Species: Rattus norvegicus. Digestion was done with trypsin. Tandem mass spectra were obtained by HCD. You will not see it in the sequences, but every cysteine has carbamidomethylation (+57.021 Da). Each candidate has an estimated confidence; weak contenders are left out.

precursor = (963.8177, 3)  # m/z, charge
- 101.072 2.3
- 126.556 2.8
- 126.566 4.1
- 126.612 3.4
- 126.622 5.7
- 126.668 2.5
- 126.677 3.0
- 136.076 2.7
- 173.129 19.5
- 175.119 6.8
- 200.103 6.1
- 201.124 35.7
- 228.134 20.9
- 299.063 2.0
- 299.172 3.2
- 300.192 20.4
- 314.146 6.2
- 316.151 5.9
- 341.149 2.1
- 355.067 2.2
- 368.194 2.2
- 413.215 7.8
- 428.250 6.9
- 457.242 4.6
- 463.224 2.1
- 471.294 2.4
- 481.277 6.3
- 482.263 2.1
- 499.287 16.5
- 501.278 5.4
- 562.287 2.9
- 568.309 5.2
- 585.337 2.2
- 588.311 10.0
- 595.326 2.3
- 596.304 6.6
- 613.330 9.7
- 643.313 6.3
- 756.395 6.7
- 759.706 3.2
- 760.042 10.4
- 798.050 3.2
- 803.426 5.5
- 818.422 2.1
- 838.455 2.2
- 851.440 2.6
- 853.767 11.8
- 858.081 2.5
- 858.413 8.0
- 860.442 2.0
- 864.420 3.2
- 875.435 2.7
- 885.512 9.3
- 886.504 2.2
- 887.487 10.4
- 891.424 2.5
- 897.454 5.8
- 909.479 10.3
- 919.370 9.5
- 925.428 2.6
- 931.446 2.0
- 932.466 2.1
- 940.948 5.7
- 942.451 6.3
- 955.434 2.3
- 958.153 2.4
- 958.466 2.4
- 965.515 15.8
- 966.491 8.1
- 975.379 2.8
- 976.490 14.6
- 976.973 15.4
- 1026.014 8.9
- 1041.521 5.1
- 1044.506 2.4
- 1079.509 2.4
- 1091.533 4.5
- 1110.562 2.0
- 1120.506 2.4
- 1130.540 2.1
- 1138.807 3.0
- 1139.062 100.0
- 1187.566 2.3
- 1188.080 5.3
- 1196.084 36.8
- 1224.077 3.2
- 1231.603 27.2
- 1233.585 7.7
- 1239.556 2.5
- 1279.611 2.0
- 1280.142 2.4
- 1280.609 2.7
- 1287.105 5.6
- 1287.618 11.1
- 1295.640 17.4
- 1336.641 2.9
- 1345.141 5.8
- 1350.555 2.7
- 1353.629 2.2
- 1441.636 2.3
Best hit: SLVQANPEVAMDSIVHMTQHISPTQR
Certainty: very high, 99%
Next best: none found
Modifications: none
Theoretical neutral mass: 2888.4273 Da
Matched intensity: 57%
Bonds covered: 11 of 25
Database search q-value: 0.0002
Residues whose order the peaks leave open: S1-L2, P7-E8, V9-M11, D12-Q19, H20-I21, P23-Q25
Peak annotations:
101.072 → immonium Q
173.129 → a2
175.119 → y1
200.103 → internal QA
201.124 → b2
228.134 → internal VQ
299.172 → internal VQA
300.192 → b3
314.146 → internal QAN
316.151 → internal DSI
341.149 → internal NPE
413.215 → internal VQAN
428.250 → b4
471.294 → a5
481.277 → b5-H2O
482.263 → b5-NH3
499.287 → b5
501.278 → y4
585.337 → a6
588.311 → y5
595.326 → b6-H2O
596.304 → b6-NH3
613.330 → b6
838.455 → y7
875.435 → y15++
1026.014 → y18++
1130.540 → y20-NH3++
1139.062 → y20++
1187.566 → y21-NH3++
1196.084 → y21++
1231.603 → y22++
1287.105 → y23-NH3++
1295.640 → y23++
1336.641 → y24-NH3++